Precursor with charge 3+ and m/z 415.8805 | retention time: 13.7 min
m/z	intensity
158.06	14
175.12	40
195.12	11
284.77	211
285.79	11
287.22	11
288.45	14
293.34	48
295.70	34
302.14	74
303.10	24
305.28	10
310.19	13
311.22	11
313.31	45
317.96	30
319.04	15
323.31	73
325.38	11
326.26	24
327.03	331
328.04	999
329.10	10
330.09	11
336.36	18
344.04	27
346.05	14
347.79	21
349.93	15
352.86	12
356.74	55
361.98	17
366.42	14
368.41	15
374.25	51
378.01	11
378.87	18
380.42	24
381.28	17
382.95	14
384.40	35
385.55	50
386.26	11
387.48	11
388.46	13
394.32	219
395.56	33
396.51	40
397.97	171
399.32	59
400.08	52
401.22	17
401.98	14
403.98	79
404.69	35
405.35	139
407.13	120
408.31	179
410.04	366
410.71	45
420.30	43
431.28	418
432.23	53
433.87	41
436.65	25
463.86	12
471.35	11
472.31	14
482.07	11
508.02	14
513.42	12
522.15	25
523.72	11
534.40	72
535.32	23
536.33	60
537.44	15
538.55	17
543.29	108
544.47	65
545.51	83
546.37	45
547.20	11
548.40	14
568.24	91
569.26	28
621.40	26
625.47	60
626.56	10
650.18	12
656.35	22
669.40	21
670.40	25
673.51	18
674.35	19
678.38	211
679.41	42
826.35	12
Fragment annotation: y4 = 431.28 | parent-H2O^3+ = 410.04 | b4 = 678.38 | y5^2+ = 284.77 | b5^2+ = 408.31 | y5 = 568.24 | b2 = 534.40 | b8^2+ = 536.33 | y6 = 625.47 | y7^2+ = 356.74 | y4 13C = 432.23 | y3 = 374.25 | y6^2+ = 313.31 | b1 = 420.30 | b4 13C = 679.41 | y1 = 175.12 | y5 13C = 569.26 | b3 = 621.40 | b2 13C = 535.32 | y6 13C = 626.56
Sequences that fit: {"(tmtpro)-DNSGHGAQR": "99%"}
Chemical formula: C43[13C]7H81N17[15N]2O18
Mass error: +1.1 ppm
Share of listed intensity explained: 35%
Bond coverage: 7 of 8
Protein: Seipin (Bscl2, Q5FVJ6)
Location: 278-286
Protein's organism: Rattus norvegicus
Residues the ladder does not order: A7-Q8

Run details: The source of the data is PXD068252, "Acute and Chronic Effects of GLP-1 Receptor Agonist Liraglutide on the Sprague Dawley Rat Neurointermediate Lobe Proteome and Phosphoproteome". The biological source of the sample is Rattus norvegicus. Proteolytic enzyme: trypsin. Recorded with CID fragmentation (instrument: Orbitrap Fusion Lumos). Fragment tolerance: 0.5 m/z.